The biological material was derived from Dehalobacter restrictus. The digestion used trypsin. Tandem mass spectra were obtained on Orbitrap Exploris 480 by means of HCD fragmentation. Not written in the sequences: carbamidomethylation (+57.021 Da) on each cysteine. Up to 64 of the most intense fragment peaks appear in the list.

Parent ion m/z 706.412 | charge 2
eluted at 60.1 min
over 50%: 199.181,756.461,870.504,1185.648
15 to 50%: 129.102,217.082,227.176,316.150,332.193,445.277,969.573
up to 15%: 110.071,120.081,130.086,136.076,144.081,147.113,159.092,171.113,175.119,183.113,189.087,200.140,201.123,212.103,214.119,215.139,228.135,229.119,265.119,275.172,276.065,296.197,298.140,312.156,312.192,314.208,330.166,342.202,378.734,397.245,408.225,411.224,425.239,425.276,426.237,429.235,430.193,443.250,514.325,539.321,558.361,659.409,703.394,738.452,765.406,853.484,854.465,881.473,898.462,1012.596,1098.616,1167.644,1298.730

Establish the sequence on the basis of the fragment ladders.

The precursor, m/z 706.412 with charge state 2+, has neutral mass 1410.809 Da.

The y series goes from the C-terminus, and its starting value is water plus a proton (19.018):
y1 147.113: +128.095 = K
y 275.172: +128.059 = a gap that fits Q, or A + G (order open)
y 332.193: +57.021 = G
y 445.277: +113.084 = L/I
y 558.361: +113.084 = L/I
y 659.409: +101.048 = T
y 756.461: +97.052 = P
y 870.504: +114.043 = N
y 969.573: +99.069 = V
y 1098.616: +129.043 = E
y 1185.648: +87.032 = S
y 1298.730: +113.082 = L/I
From: last y ion; to: whole peptide (MH+); difference: 113.09 = L/I

b ions: N-terminus first, starting mass one proton (1.007):
b2 227.176: +226.169 = a mass that would fit L/I + L/I
b3 314.208: +87.032 = S
b4 443.250: +129.042 = E
b 854.465: +411.215 = a gap (residues unknown)

The steps fix LLSEVNPTLLG[128.059 Da]K, where a mass stands for residues that they leave open. Mass does not tell L from I, so L stands for either.

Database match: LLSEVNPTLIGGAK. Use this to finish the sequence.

128.059: GA, 128.059 by calculation
Total: 1410.808 Da calculated, 1410.809 Da from the precursor.

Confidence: 99%
Fragment assignments: y1-H2O at 129.102, y1-NH3 at 130.086, y1 at 147.113, int(IG) at 171.113, int(SE-CO) at 189.087, a2 at 199.181, y2-H2O at 200.140, y2-NH3 at 201.123, int(NP) at 212.103, int(VN) at 214.119, int(TL) at 215.139, int(SE) at 217.082, b2 at 227.176, int(IGG) at 228.135, int(EV) at 229.119, y3 at 275.172, b3-H2O at 296.197, int(SEV-H2O) at 298.140, int(LSE-H2O) at 312.156, int(PTL) at 312.192, b3 at 314.208, int(SEV) at 316.150, int(LSE) at 330.166, y4 at 332.193, y8++ at 378.734, b4-H2O at 425.239, int(PTLI) at 425.276, int(NPTL) at 426.237, int(LSEV) at 429.235, int(SEVN) at 430.193, b4 at 443.250, y5 at 445.277, int(PTLIGG) at 539.321, y6 at 558.361, y7 at 659.409, y8-H2O at 738.452, y8 at 756.461, y9-NH3 at 853.484, b8 at 854.465, y9 at 870.504, y10 at 969.573, y11 at 1098.616, y12-H2O at 1167.644, y12 at 1185.648, y13 at 1298.730